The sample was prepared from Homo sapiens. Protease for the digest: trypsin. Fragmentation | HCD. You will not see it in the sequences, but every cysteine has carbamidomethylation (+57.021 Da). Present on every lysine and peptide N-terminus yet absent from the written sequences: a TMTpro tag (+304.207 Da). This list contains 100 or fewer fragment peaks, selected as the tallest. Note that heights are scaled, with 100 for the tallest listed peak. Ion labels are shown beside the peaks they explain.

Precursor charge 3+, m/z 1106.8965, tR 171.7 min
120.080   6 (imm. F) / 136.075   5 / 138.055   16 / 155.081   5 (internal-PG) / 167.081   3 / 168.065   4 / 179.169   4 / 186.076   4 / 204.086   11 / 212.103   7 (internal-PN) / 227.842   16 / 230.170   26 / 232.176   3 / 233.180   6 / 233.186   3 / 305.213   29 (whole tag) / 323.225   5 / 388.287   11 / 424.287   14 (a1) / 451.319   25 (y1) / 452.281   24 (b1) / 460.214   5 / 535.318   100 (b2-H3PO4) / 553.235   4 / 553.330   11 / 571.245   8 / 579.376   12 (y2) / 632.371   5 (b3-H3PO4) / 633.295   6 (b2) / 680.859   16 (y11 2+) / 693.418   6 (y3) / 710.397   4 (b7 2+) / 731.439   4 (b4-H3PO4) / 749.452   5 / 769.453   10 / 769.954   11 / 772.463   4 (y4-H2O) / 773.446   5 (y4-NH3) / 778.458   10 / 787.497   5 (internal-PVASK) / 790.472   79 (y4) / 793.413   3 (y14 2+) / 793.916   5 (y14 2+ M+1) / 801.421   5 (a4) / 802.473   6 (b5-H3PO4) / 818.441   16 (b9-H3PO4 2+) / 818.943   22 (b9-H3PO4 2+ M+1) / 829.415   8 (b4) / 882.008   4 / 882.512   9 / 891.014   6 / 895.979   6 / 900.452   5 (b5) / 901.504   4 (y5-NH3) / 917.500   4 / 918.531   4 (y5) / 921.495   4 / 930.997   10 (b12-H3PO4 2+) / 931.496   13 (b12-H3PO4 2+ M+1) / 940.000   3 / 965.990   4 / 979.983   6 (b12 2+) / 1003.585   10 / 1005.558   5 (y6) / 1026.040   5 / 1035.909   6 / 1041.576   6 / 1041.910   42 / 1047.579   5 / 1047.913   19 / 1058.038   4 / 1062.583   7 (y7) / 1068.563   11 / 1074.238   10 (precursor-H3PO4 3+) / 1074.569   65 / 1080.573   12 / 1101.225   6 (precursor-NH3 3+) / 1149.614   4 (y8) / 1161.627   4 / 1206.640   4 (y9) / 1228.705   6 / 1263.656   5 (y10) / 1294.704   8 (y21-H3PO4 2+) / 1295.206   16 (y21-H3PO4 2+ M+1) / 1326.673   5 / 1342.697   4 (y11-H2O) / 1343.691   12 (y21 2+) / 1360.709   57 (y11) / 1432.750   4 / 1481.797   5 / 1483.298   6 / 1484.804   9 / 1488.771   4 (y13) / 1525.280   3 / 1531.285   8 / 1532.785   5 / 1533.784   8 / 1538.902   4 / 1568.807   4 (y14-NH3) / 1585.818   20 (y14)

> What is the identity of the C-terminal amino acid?
Lysine (K).

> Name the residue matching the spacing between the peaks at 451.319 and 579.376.
The spacing of 128.057 matches glutamine (Q), whose residue mass is 128.059.

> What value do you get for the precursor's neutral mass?
M = (m/z − 1.00728) × 3 = 3317.668 Da.

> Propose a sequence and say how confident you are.
FT[Phospho]PVASKFS[Phospho]PGAPGGSGSQPNQK (prob. 0.95)

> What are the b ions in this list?
b1, b2, b4, b5, b7 and b12.

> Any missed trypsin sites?
The enzyme failed to cut after K7, giving a count of 1.

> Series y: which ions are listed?
y1, y2, y3, y4, y5, y6, y7, y8, y9, y10, y11, y13, y14 and y21.